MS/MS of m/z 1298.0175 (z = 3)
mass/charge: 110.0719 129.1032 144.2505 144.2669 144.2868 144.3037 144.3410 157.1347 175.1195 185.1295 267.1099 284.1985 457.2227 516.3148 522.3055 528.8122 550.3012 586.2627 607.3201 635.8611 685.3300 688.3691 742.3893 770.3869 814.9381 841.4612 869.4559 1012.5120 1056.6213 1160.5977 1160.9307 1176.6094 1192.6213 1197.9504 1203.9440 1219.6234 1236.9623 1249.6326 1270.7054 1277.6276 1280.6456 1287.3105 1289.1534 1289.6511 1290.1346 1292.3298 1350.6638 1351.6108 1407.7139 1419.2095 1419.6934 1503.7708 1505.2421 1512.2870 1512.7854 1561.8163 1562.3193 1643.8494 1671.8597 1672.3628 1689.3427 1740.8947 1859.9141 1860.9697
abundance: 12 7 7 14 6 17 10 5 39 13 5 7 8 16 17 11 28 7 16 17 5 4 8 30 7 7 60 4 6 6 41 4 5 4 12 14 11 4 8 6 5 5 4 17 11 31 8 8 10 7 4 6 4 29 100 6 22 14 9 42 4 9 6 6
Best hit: ALVEHGYVPIIFDNLSTGHAESVGDVDLVRGDLLDR - 0.90
Elemental formula: C172H271N47O56
Error: +12.9 ppm
Cleavages seen: 15 of 35
Protein: UDP-glucose 4-epimerase (galE, Q72CC3)
Position in protein: 26-61
Neutral mass: 3891.031 Da
Order taken from the database: A1-L2, E4-H5, P9-I11, F12-D13, N14-L15, S16-E21, S22-D25, V26-D27, L28-R30, G31-D32, L33-D35
Peak labels: 110.0719 is H immonium; 157.1347 is a2; 175.1195 is y1; 185.1295 is b2; 267.1099 is int EH; 284.1985 is b3; 457.2227 is int HGYV; 516.3148 is y4; 522.3055 is a5; 528.8122 is y9^2; 550.3012 is b5; 607.3201 is b6; 635.8611 is y11^2; 688.3691 is y6; 742.3893 is a7; 770.3869 is b7; 814.9381 is y15^2; 841.4612 is b15^2; 869.4559 is b8; 1056.6213 is y9; 1219.6234 is y23^2; 1292.3298 is p-NH3^3; 1350.6638 is y25^2; 1503.7708 is y28-NH3^2; 1512.2870 is y28^2; 1512.7854 is y28^2 iso1; 1561.8163 is y29^2; 1562.3193 is y29^2 iso1; 1671.8597 is y31^2; 1740.8947 is y16-NH3

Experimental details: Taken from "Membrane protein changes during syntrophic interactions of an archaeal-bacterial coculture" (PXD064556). Species in the dataset: Nitratidesulfovibrio vulgaris str. Hildenborough and Methanococcus maripaludis S2. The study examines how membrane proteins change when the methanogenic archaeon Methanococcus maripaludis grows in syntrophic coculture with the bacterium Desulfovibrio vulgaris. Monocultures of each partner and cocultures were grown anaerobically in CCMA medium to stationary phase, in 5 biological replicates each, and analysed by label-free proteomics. For digestion, trypsin was used. Instrument used: Orbitrap Exploris 480. Fragmentation used: HCD.